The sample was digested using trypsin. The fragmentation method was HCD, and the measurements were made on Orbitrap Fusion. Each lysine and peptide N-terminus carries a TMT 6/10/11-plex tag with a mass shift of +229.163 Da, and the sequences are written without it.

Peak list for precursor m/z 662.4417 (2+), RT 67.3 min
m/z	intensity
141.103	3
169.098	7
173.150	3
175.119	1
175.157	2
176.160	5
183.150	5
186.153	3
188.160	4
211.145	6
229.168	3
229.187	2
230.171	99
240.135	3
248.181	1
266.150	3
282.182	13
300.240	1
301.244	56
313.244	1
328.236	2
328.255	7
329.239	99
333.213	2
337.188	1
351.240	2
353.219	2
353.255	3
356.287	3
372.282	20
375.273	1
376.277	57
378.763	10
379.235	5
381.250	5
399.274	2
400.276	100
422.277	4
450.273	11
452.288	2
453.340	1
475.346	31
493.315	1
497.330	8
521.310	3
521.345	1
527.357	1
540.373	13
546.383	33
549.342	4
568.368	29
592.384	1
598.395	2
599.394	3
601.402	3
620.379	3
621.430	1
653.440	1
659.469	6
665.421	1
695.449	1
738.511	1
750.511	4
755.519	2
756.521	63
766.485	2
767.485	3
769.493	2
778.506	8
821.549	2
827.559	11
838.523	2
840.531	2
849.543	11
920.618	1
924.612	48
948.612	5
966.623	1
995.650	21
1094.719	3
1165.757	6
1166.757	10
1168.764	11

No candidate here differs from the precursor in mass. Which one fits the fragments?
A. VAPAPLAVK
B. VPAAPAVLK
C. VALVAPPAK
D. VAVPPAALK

Final answer: A, VAPAPLAVK.

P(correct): 99%
Labelled peaks: 141.103 -> int AP-CO; 169.098 -> int AP; 183.150 -> int PL-CO; 211.145 -> int PL; 230.171 -> whole tag; 240.135 -> int APA; 266.150 -> int PAP; 282.182 -> int APL; 301.244 -> a1; 329.239 -> b1; 337.188 -> int APAP; 353.219 -> int APLA; 372.282 -> a2; 376.277 -> y1; 378.763 -> y5(2+); 379.235 -> int PAPL; 381.250 -> int PLAV; 400.276 -> b2; 450.273 -> int PAPLA; 475.346 -> y2; 497.330 -> b3; 540.373 -> a4; 546.383 -> y3; 549.342 -> int PAPLAV; 568.368 -> b4; 653.440 -> parent-H2O(2+); 659.469 -> y4; 665.421 -> b5; 750.511 -> a6; 756.521 -> y5; 778.506 -> b6; 821.549 -> a7; 827.559 -> y6; 849.543 -> b7; 920.618 -> a8; 924.612 -> y7; 948.612 -> b8; 995.650 -> y8